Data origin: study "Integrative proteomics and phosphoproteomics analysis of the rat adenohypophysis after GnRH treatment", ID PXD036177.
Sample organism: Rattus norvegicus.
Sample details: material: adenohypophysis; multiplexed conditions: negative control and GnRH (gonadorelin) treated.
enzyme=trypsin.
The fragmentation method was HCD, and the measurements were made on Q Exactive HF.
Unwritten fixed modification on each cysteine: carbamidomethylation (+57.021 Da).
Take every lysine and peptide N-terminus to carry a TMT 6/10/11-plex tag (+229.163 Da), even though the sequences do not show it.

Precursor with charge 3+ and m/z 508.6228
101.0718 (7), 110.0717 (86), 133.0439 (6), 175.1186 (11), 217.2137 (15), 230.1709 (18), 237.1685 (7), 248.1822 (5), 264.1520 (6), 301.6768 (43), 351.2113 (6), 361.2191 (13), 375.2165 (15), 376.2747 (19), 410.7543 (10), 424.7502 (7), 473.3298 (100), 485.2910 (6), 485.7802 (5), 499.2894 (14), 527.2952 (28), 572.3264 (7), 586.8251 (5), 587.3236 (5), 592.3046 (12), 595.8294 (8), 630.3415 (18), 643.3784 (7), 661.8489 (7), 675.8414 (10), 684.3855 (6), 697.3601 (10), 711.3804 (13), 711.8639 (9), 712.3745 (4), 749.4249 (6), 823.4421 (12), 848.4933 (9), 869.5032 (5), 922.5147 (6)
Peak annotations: b3++ (301.68) | y5 (527.30) | cleaved tag (230.17) | b7++ (499.29) | y8 (823.44) | y1 (175.12) | immonium Q (101.07) | y5++ (264.15) | b4++ (351.21) | y9 (922.51) | b4-NH3 (684.39) | b6 (869.50)
Plausible peptides:
1) RTDVPAQPGPTR - 90%
Theoretical neutral mass: 1522.8419 Da
Explained intensity: 28%
Backbone bonds with an ion: 5 of 11
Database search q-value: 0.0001
Protein: Tripartite motif-containing protein 46 (Trim46, A0A0G2JXN2)
Position in protein: 468-479
Residues the ladder does not order: R1-D3, P5-A6, P8-T11